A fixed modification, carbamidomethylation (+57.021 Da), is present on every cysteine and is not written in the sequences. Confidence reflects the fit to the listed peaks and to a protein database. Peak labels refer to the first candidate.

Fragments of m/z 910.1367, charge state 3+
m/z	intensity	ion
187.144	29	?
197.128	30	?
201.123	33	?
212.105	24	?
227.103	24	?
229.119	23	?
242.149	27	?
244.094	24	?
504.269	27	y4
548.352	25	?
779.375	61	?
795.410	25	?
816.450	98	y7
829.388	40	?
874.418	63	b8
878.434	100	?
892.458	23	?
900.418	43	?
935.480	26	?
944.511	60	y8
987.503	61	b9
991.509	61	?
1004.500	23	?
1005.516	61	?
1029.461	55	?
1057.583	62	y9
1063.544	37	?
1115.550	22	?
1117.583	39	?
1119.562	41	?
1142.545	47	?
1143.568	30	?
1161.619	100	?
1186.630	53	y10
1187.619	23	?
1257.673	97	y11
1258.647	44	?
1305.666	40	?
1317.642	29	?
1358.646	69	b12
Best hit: KLDAETTDLQDQIAELQAQIDELK [0.90]
Explained intensity: 33% | Bonds covered: 9 of 23 | Protein match: Myosin-10 isoform X1 (myh10, A0A8M3BA62) | Neutral mass: 2727.388 Da | Order not fixed by the main ion series: K1-D8, Q10-Q12, A18-I20, D21-K24

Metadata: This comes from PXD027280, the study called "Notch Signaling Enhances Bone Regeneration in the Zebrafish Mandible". Sample source (organism): Danio rerio. Experimental condition: material: regenerating mandible tissue. Enzyme used for proteolysis: trypsin. For these measurements the instrument was Q Exactive HF. Fragment m/z values are singly charged equivalents where a charge could be assigned, and as recorded otherwise.